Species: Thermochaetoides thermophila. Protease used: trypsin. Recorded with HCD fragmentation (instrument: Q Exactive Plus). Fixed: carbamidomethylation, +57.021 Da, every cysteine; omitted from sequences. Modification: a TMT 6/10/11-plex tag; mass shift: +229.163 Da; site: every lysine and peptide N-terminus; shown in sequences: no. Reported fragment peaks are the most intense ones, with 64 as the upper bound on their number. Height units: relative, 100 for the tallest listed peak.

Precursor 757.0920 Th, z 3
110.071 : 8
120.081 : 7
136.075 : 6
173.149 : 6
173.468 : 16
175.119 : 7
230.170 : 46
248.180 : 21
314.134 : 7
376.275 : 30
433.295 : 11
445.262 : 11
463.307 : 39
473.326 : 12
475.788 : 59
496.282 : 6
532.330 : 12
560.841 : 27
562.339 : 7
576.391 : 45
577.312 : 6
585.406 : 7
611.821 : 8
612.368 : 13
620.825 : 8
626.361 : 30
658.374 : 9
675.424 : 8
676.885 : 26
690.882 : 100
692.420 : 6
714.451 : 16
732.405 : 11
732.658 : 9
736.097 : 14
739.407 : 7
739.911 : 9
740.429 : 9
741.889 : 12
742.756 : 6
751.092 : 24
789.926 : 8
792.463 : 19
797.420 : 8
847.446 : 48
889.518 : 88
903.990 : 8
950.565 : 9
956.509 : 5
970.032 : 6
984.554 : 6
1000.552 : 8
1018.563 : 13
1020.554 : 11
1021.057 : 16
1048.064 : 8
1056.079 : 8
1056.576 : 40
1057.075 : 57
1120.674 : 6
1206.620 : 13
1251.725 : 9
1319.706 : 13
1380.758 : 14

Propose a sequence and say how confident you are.
TFKDLGMEPTDISK, 99%

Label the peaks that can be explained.
120.081 Imm-F, 230.170 cleaved tag, 314.134 internal PTD, 376.275 y1+, 445.262 y6++, 463.307 y2+, 475.788 b4++, 532.330 b5++, 560.841 b6++, 576.391 y3+, 626.361 b7++, 690.882 b8++, 739.407 b9++, 739.911 b9++ M+1, 751.092 precursor-H2O+++, 789.926 b10++, 792.463 y5+, 847.446 b11++, 889.518 y6+, 903.990 b12++, 950.565 b4+, 970.032 y13++, 1000.552 y7-H2O+, 1018.563 y7+, 1120.674 b6+, 1206.620 y9+, 1251.725 b7+, 1319.706 y10+, 1380.758 b8+

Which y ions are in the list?
y1, y2, y3, y5, y6, y7, y9, y10 and y13.

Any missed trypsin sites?
1 left uncut: after K3.

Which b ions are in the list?
b4, b5, b6, b7, b8, b9, b10, b11 and b12.

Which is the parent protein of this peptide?
NADH dehydrogenase (Ubiquinone)-like protein (CTHT_0048740, G0SB35, Chaetomium thermophilum), residues 317 to 330.